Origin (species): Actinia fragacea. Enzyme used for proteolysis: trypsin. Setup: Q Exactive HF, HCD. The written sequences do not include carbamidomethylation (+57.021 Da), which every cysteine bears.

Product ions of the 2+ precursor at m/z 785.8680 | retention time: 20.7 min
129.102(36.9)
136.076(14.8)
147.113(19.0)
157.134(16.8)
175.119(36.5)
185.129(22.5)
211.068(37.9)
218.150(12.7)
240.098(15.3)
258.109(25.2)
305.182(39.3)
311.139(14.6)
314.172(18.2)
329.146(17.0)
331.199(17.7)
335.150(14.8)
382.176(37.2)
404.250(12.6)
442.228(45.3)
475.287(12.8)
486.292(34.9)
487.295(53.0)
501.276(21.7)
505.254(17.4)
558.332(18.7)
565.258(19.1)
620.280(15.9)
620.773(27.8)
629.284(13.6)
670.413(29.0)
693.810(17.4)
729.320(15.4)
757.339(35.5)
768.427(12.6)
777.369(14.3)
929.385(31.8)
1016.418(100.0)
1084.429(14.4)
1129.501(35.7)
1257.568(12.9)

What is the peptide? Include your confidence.
1) IAEQISGDHDAVCR (secure, 99%)

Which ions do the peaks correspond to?
  175.119 y1
  335.150 y2
  505.254 y4
  620.280 y5
  757.339 y6
  929.385 y8
  1016.418 y9
  1129.501 y10
  565.258 y10 2+
  1257.568 y11
  629.284 y11 2+
  693.810 y12 2+
  729.320 y13 2+
  185.129 b2
  314.172 b3
  442.228 b4
  620.773 y11-NH3 2+
  157.134 a2
  240.098 int. EQ-H2O
  258.109 int. EQ
  329.146 int. AEQ

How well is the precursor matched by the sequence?
A theoretical m/z of 785.8676 puts the error at +0.6 ppm.

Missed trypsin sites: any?
No.